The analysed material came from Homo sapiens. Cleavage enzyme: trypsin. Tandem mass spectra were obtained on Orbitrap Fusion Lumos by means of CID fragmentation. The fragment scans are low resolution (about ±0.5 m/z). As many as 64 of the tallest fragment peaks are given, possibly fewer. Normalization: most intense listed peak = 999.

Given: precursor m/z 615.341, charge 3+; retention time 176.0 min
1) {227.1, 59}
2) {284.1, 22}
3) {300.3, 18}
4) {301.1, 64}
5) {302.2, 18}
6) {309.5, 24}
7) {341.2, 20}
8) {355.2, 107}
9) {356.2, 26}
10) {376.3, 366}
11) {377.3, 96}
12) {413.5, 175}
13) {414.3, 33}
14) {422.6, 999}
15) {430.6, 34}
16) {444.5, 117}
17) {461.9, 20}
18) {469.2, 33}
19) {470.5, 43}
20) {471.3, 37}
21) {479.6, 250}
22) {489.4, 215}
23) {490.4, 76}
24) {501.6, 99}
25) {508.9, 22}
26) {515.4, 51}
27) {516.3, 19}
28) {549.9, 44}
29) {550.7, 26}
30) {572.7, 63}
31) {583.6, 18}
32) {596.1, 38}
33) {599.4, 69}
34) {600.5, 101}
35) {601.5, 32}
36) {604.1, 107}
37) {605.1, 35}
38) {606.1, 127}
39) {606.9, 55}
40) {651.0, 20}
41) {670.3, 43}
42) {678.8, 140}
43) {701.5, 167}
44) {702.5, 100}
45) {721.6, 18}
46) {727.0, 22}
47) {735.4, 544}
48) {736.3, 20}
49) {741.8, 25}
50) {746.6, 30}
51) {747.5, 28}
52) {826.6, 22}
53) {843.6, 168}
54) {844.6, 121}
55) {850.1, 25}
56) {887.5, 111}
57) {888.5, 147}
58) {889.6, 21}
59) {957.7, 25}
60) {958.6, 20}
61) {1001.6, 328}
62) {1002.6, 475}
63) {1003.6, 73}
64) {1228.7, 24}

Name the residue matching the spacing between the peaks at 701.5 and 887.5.
The distance between the peaks is 186.0, which fits the residue mass of tryptophan (W), 186.1.

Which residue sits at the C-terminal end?
Residue: lysine (K).

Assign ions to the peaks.
y(1) = 376.3; y(2) = 489.4; y(4) = 746.6; y(5) = 843.6; y(5)^2 = 422.6; y(6) = 957.7; y(6)^2 = 479.6; b(3) = 515.4; b(4) = 701.5; b(5) = 887.5; b(5)^2 = 444.5; b(6) = 1001.6; b(6)^2 = 501.6; b(7)^2 = 549.9; b(9)^2 = 678.8; y(3)-18 = 599.4; y(3)-17 = 600.5; y(5)-17 = 826.6; y(5)-18^2 = 413.5; y(1) 13C = 377.3; y(2) 13C = 490.4; b(3) 13C = 516.3; y(3)-17 13C = 601.5; b(4) 13C = 702.5

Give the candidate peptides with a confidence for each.
(+229.16)-GDIWWNPEQLK(+229.16)
ID confidence: confident, 99%

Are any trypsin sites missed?
The peptide contains none.